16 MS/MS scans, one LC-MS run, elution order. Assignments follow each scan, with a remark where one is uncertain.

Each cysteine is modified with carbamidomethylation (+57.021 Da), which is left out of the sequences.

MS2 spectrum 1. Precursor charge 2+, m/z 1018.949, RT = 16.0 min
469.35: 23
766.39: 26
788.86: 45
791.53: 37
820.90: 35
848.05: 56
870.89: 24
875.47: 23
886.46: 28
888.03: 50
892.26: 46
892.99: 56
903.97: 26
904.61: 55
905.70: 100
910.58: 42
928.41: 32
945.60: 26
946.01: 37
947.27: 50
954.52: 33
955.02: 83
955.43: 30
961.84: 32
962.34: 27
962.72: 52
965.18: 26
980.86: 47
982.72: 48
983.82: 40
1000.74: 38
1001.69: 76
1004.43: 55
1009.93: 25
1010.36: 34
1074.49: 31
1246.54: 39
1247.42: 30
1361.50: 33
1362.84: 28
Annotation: {"y8": 791.53, "y15^2": 788.86, "b10": 1074.49, "b12 +GD": 1246.54, "b13 +D": 1361.50, "b18^2": 910.58, "y10-H2O": 945.60, "prec-H2O^2": 1010.36, "b12 iso1": 1247.42}
Leading candidate: SNSGDNNNRDGDDGSVKSAK 90%
Modifications: none
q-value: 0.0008
Neutral mass: 2035.883 Da

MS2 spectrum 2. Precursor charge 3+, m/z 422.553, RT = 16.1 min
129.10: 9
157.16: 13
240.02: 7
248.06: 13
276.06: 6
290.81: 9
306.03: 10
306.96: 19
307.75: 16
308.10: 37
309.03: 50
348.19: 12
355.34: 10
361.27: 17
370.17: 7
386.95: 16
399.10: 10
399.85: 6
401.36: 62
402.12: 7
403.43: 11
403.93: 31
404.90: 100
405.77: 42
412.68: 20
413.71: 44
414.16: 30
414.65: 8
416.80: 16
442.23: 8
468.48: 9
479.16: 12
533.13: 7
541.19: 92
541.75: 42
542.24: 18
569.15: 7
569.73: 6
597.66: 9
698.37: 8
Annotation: {"y4": 479.16, "y6^2 +SE": 348.19, "y7^2 +E": 412.68, "y9^2 +KE": 541.19, "y9^3": 361.27, "y10^2 +I": 597.66, "y10^3": 399.10, "b4": 442.23, "y1-H2O": 129.10, "y2-H2O": 276.06, "b8-H2O^2": 413.71, "a2 or b3^2": 157.16, "prec-H2O^3": 416.80}
Leading candidate: AIKEESEGKM[Oxidation]K 99%
Modifications: oxidation on M10
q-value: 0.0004
Neutral mass: 1264.637 Da

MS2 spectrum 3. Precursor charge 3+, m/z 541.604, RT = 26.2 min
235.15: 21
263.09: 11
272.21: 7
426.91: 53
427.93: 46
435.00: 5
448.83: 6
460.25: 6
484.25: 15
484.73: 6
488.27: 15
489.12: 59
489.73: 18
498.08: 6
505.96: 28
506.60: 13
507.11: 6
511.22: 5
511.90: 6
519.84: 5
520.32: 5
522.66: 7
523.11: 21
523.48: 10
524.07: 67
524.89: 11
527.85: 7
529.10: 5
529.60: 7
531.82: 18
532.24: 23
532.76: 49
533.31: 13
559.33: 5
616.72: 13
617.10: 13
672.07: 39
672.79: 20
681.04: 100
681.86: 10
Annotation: {"y4": 460.25, "y9^2": 559.33, "y10^2 +D": 616.72, "y11^2 +Q": 681.04, "b2 +YV": 263.09, "b4-H2O": 488.27, "b4-NH3": 489.12, "a2 or y6^3": 235.15}
Leading candidate: YVQDYNHDKVVSR 90%
Modifications: none
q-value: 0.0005
Neutral mass: 1621.790 Da

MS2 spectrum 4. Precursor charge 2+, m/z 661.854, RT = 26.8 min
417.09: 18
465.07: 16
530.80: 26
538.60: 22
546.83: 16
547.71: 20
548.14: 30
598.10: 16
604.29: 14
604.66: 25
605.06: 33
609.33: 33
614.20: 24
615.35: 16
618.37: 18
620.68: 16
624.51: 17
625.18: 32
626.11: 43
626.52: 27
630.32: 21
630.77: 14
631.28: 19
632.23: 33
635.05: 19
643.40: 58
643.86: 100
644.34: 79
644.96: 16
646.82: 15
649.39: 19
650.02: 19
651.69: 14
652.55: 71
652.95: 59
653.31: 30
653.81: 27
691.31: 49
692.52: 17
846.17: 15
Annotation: {"y6": 691.31, "b5": 632.23, "prec-H2O^2": 652.55}
Leading candidate: IENFKPHAPNR 60%; else another sequence or form 40%
Neutral mass: 1321.693 Da

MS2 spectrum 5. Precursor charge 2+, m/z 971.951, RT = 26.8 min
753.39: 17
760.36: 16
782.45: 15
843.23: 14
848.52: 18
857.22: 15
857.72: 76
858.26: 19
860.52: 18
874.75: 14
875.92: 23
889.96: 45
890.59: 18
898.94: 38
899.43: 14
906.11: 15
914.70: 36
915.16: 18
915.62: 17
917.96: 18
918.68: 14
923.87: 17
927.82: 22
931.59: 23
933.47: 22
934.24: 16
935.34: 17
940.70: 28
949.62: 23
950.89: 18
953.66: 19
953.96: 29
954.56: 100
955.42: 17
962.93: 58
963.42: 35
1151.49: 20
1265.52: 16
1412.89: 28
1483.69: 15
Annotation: {"y7": 848.52, "y8 +T": 949.62, "y10 +SD": 1151.49, "y11 +N": 1265.52, "y12 +F": 1412.89, "y13 +A": 1483.69, "b16^2": 898.94, "y8-H2O": 931.59, "prec-H2O^2": 962.93}
Leading candidate: EKSDAFNSDTTEEDKVK 99%
Modifications: none
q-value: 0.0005
Neutral mass: 1941.887 Da

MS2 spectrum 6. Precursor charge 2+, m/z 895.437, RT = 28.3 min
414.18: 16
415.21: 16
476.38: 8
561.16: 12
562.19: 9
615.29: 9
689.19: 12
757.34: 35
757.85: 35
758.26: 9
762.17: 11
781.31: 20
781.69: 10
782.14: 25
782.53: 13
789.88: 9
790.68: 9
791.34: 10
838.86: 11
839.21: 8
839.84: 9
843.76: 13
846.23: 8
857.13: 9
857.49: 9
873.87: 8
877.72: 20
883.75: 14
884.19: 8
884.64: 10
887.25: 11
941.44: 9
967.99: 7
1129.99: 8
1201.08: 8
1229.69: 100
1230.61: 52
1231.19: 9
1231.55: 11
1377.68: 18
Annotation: {"y6": 762.17, "y10": 1229.69, "y12^2 +HF": 757.85, "y13^2 +Y": 838.86, "b3 +IYH": 414.18, "b4 +F": 561.16, "y10^2 or y5-H2O": 615.29, "y10 iso1": 1230.61}
Leading candidate: IYHFPQNKEENQSR 90%
Modifications: none
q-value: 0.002
Neutral mass: 1788.859 Da

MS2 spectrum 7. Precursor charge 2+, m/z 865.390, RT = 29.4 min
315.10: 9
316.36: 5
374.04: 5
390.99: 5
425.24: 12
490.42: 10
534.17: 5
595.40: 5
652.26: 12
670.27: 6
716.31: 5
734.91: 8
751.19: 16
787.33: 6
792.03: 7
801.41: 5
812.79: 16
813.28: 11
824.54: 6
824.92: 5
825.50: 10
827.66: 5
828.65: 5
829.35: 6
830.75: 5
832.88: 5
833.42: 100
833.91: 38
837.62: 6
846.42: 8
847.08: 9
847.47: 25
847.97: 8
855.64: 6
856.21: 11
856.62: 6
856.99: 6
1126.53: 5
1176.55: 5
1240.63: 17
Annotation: {"y3 +SYR": 425.24, "y5 +QV": 652.26, "y10": 1240.63, "y11^2 +V": 670.27, "y12^2 +E": 734.91, "y13^2 +N": 792.03, "b3 +M[Oxidation]NE": 390.99, "b4 +V": 490.42, "b3-NH3": 374.04, "b6-H2O": 716.31, "b7-NH3": 846.42, "prec-H2O^2": 856.21}
Leading candidate: M[Oxidation]NEVDEESKQVSYR 90%
Modifications: oxidation on M1
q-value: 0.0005
Neutral mass: 1728.765 Da

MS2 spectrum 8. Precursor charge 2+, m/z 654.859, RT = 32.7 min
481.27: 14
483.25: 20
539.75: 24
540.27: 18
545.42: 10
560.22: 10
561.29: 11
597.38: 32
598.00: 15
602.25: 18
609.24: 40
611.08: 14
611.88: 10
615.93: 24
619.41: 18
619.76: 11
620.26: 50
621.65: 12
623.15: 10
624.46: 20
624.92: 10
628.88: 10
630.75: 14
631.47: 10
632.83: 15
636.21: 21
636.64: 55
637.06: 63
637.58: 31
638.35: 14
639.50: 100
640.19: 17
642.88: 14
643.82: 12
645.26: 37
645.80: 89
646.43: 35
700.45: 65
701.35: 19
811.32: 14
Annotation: {"y8": 700.45, "b4": 481.27, "b5 +Q": 609.24, "prec-H2O^2": 645.80, "y8 iso1": 701.35}
Leading candidate: VMIHQPLGTAGGK 90%
Modifications: none
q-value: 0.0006
Neutral mass: 1307.703 Da

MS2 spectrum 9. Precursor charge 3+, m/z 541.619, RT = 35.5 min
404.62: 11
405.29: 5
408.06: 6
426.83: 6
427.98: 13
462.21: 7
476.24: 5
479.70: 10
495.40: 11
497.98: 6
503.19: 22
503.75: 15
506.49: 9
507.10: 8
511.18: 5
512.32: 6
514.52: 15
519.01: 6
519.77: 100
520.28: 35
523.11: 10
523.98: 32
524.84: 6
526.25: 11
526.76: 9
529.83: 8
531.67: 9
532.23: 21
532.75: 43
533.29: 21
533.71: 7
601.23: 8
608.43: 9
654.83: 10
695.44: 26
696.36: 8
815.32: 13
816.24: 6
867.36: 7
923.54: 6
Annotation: {"y4": 495.40, "y5 +I": 608.43, "y6 +S": 695.44, "y8 +DL": 923.54, "y8^2": 462.21, "y12^2": 654.83, "y13^3 +K": 479.70, "b6": 601.23, "b8 +VD": 815.32, "y6 iso1": 696.36, "b8 iso1": 816.24}
Leading candidate: DAKGNDVDLSIYKGK 99%
Modifications: none
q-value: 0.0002
Neutral mass: 1621.835 Da

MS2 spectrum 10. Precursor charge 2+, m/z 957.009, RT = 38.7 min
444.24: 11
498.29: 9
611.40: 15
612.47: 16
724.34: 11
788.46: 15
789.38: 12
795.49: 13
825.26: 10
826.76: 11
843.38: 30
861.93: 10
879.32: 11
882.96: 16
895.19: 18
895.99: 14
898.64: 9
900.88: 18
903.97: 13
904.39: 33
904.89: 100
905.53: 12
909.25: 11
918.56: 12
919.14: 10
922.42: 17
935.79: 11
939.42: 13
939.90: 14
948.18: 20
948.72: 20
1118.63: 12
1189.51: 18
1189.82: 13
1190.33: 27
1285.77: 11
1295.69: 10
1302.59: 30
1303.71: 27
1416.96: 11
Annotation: {"y7": 788.46, "y10 +NSE": 1118.63, "y11 +A": 1189.51, "y12 +I": 1302.59, "y16^2": 879.32, "b5": 498.29, "b6 +I": 611.40, "b7 +I": 724.34, "b8 +A": 795.49, "b13": 1295.69, "prec-H2O^2": 948.18, "y12 iso1": 1303.71}
Leading candidate: VGKNVIIANSEGIQEADR 90%
Modifications: none
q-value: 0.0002
Neutral mass: 1912.003 Da

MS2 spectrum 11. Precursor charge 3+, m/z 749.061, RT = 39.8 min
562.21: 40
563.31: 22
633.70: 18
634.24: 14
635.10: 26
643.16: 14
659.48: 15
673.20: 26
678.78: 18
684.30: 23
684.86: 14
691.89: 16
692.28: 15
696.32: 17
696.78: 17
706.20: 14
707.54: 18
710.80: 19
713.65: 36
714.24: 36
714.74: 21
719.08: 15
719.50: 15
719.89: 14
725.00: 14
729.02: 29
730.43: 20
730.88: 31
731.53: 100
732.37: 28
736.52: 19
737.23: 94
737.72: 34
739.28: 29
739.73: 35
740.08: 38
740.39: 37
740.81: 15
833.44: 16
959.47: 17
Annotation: {"y5": 562.21, "y14^2": 730.88, "b6": 684.30}
Leading candidate: IVQTLETKSPVTSAEVSQDGR 60%; else another sequence or form 40%
Neutral mass: 2244.161 Da

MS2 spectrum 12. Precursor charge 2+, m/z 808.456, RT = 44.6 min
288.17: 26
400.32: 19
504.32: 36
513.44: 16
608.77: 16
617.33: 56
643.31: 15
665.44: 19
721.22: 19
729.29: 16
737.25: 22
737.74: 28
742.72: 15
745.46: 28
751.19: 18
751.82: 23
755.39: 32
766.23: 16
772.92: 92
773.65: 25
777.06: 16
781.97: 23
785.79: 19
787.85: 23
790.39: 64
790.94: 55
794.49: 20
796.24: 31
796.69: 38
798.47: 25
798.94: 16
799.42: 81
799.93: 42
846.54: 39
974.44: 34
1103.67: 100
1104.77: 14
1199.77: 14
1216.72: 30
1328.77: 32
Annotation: {"y2 +LR": 288.17, "y4 +SE": 504.32, "y5 +L": 617.33, "y6 +K": 745.46, "y7 +T": 846.54, "y8 +Q": 974.44, "y9 +E": 1103.67, "y10 +L": 1216.72, "y10^2": 608.77, "y11^2 +L": 665.44, "y13^2 +SQ": 772.92, "b4": 400.32, "b5 +L": 513.44, "b11": 1199.77, "b12 +E": 1328.77, "prec-H2O^2": 799.42, "y9 iso1": 1104.77}
Leading candidate: ASQLLEQTKLSELR 99%
Modifications: none
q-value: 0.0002
Neutral mass: 1614.897 Da

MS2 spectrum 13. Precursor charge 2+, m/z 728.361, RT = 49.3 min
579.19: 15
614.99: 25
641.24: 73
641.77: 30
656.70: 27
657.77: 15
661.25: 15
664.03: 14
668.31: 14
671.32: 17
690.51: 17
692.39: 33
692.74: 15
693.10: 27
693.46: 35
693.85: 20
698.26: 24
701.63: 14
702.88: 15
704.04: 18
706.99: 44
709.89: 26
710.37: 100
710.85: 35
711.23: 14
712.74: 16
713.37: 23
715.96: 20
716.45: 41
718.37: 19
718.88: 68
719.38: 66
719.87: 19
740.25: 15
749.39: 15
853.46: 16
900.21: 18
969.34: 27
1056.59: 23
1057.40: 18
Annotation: {"y5": 579.19, "y6 +I": 692.39, "y7 +G": 749.39, "y9 +GY": 969.34, "y10 +S": 1056.59, "y13^2 +GPA": 641.24, "b8": 706.99, "prec-H2O^2": 718.88, "y10 iso1": 1057.40}
Leading candidate: SSGPASGYGIFSTPK 90%
Modifications: none
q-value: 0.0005
Neutral mass: 1454.707 Da

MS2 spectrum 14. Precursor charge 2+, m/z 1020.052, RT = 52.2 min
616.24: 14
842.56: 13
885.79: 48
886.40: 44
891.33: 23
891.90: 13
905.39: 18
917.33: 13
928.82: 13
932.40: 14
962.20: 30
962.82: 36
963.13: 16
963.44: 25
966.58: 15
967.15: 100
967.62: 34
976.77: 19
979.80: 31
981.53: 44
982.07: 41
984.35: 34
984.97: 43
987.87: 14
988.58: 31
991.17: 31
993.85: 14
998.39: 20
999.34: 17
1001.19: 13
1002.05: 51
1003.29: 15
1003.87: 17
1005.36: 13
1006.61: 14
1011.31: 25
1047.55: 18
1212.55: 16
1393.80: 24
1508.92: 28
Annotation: {"y5": 616.24, "y7 +LL": 842.56, "y8 +H": 979.80, "y12": 1393.80, "y13 +D": 1508.92, "b9": 932.40, "prec-H2O^2": 1011.31}
Leading candidate: KTSVDDQASQHLLSLLQR 90%
Modifications: none
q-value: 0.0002
Neutral mass: 2038.089 Da

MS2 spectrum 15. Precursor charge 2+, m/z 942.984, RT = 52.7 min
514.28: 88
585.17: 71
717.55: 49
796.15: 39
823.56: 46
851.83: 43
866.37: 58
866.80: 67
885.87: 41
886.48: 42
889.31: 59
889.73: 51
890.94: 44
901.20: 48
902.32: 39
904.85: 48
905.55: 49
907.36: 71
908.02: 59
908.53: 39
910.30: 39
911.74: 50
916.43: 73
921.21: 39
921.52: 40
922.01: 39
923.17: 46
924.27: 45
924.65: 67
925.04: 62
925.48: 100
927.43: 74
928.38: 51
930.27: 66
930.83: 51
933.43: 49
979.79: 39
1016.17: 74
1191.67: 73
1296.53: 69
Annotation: {"y4": 514.28, "y5 +A": 585.17, "y8 +PAL": 866.37, "y12": 1296.53, "y13^2 +H": 717.55, "y16^2 +AVV": 851.83}
Leading candidate: [Gln->pyro-Glu]-QAAVVHSDDLPALAPQNR 90%
Modifications: cyclisation to pyroglutamate on the N-terminus
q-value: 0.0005
Neutral mass: 1883.953 Da

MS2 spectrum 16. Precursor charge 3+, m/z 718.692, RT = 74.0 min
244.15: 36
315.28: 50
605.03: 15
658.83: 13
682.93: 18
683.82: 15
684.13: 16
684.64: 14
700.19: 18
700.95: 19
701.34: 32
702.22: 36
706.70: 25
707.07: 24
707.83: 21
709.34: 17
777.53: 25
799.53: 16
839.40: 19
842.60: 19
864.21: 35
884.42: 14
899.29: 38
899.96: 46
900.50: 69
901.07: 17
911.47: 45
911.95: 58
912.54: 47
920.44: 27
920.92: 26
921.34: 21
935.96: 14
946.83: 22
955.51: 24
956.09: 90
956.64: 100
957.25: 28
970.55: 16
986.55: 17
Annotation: {"y2 +PK": 244.15, "y3 +A": 315.28, "y7": 777.53, "y15^2": 899.96, "y16^2 +A": 935.96, "b9": 839.40, "b10 +F": 986.55, "b16^2": 864.21, "b17^2 +I": 920.44, "b18^2 +A": 956.09, "y14-H2O^2": 842.60, "b17-H2O^2": 911.47}
Leading candidate: AAAAAPCILFFDEFDSIAPK 90%
Modifications: only the fixed ones
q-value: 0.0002
Neutral mass: 2153.054 Da

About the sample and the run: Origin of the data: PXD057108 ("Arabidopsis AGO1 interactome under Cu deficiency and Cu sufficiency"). Species: Arabidopsis thaliana. The study searches for proteins interacting with ARGONAUTE 1 (AGO1) in Arabidopsis seedlings grown under copper deficiency or copper sufficiency. Twin-Strep-tagged AGO1 complexes from independent transgenic lines were affinity purified and identified by tandem MS, with a TST-GFP line as a control for nonspecific binding. The sample: strain: Col-0; material: seedlings; time: 12 days growth; extract: Strep-Tactin affinity purification of TST-AGO1 complexes. Peptides were generated by digestion with trypsin. Fragment spectra were generated by CID and measured on Orbitrap Fusion. Fragment m/z values are accurate only to about 0.5.